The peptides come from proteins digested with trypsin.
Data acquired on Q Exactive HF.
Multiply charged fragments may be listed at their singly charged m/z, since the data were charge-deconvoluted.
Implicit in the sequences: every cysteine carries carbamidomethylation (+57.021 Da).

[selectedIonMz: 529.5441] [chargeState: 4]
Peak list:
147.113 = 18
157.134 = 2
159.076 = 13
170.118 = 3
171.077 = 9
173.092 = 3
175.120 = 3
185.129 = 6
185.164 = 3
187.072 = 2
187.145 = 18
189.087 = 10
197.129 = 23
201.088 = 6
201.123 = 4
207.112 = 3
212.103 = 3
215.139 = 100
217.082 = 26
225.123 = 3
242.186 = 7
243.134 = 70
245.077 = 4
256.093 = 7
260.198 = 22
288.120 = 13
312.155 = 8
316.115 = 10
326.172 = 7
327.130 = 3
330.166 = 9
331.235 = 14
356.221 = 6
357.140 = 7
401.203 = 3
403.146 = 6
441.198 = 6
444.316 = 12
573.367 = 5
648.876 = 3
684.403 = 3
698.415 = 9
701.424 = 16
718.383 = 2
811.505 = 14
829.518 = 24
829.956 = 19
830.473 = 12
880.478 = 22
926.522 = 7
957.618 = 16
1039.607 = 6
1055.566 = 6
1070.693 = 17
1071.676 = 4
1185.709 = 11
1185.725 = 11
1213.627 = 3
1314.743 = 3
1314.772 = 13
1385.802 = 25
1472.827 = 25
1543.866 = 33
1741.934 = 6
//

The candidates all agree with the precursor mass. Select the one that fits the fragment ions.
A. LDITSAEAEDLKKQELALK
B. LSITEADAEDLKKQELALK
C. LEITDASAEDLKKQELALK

C fits best. The number of matched b and y ions is 12 for A, 13 for B and 18 for C.

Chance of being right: 99%
Assigned peaks: 147.113 y1, 260.198 y2, 331.235 y3, 444.316 y4, 573.367 y5, 701.424 y6, 829.518 y7, 957.618 y8, 1070.693 y9, 1185.725 y10, 1314.772 y11, 1385.802 y12, 1472.827 y13, 1543.866 y14, 829.956 y15++, 880.478 y16++, 243.134 b2, 356.221 b3, 242.186 y2-H2O, 684.403 y6-NH3, 811.505 y7-H2O, 648.876 y11-H2O++, 1741.934 y16-H2O, 225.123 b2-H2O, 215.139 a2, 157.134 int(LA-CO), 159.076 int(AS), 173.092 int(AE-CO), 185.129 int(LA), 187.072 int(DA), 189.087 int(TD-CO), 201.088 int(AE), 217.082 int(TD), 245.077 int(ED), 288.120 int(TDA), 312.155 int(ITD-H2O), 316.115 int(AED), 330.166 int(ITD), 401.203 int(ITDA), 403.146 int(SAED)